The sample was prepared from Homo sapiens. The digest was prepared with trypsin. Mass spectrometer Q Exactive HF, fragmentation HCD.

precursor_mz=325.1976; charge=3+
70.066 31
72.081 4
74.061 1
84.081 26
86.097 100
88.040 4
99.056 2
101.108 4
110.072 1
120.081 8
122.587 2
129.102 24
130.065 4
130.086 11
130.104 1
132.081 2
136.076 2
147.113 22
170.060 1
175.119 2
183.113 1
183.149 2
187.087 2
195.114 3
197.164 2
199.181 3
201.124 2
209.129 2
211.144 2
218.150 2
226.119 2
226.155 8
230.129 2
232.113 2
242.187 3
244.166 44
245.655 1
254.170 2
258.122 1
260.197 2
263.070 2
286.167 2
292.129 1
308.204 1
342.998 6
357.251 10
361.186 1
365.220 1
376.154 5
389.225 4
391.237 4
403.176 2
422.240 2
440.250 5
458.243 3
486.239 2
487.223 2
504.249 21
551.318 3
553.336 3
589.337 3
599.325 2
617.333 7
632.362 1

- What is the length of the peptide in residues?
  8 residues in total.

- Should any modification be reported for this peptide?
  Modified: yes (oxidation on M3).

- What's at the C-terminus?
  Lysine (K)

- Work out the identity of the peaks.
  147.113 y1
74.061 y1^2
244.166 y2
122.587 y2^2
357.251 y3
242.187 b2
389.225 b3
195.114 b3^2
504.249 b4
617.333 b5
129.102 y1-H2O
130.086 y1-NH3
226.155 y2-H2O
440.250 b4-CH4SO
486.239 b4-H2O
487.223 b4-NH3
553.336 b5-CH4SO
599.325 b5-H2O
101.108 a1
589.337 a5
183.149 int. LP-CO
211.144 int. LP
263.070 int. M[Oxidation]D
376.154 int. LM[Oxidation]D
70.066 P immonium
84.081 K-NH3 immonium
86.097 L/I immonium
88.040 D immonium
130.104 y1-H2O 13C

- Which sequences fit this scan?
  KLM[Oxidation]DLLPK
Chance of being right: 99%

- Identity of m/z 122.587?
  The peak at m/z 122.587 belongs to y2^2, i.e. the last 2 residues (PK), charge 2+.

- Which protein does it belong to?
  Cleavage and polyadenylation specificity factor subunit 6 (CPSF6, Q16630), residues 139 to 146.

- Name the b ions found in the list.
  b2, b3, b4 and b5.